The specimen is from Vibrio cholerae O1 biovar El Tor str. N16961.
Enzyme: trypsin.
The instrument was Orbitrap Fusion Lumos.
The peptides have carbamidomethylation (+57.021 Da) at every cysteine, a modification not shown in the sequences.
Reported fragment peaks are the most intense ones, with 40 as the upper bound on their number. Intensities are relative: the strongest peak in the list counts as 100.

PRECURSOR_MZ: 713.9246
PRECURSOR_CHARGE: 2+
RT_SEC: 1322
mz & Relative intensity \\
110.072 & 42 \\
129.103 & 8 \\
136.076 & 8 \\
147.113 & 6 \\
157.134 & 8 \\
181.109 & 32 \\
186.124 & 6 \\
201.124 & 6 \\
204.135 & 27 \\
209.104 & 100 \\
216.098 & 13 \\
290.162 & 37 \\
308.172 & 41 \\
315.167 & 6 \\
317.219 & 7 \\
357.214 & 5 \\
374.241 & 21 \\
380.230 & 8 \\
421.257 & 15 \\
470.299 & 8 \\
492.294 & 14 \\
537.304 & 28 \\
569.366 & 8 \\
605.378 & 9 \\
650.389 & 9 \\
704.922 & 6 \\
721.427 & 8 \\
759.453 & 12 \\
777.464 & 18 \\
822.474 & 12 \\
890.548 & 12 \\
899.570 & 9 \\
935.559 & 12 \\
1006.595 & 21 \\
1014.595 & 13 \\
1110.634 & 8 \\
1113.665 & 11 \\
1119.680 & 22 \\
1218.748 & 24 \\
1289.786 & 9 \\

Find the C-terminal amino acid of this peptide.
Lysine [K].

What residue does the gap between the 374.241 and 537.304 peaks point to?
Observed 163.063, residue mass 163.063, matched to tyrosine (Y).

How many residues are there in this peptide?
Residue count: 14.

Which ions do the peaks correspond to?
147.113 y(1)+ +K | 204.135 y(2)+ +G | 317.219 y(3)+ +I | 374.241 y(4)+ +G | 537.304 y(5)+ +Y | 650.389 y(6)+ +I | 721.427 y(7)+ +A | 822.474 y(8)+ +T | 935.559 y(9)+ +L | 1006.595 y(10)+ +A | 1119.680 y(11)+ +I | 1218.748 y(12)+ +V | 1289.786 y(13)+ +A | 209.104 b(2)+ +HA | 308.172 b(3)+ +V | 421.257 b(4)+ +I | 492.294 b(5)+ +A | 605.378 b(6)+ +L | 777.464 b(8)+ +TA | 890.548 b(9)+ +I | 1110.634 b(11)+ +YG | 129.103 y(1)-H2O+ | 186.124 y(2)-H2O+ | 357.214 y(4)-NH3+ | 290.162 b(3)-H2O+ | 759.453 b(8)-H2O+ | 380.230 b(8)-H2O++ | 181.109 a(2)+ | 704.922 p-H2O++ | 110.072 immonium H | 136.076 immonium Y

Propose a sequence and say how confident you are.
{"HAVIALTAIYGIGK": "almost certain"}
Probable co-eluting peptide: TNVVDGQLTIIVR (2+), giving 216.098 b(2)+ | 315.167 b(3)+ | 899.570 y(8)+ | 1014.595 y(9)+ | 1113.665 y(10)+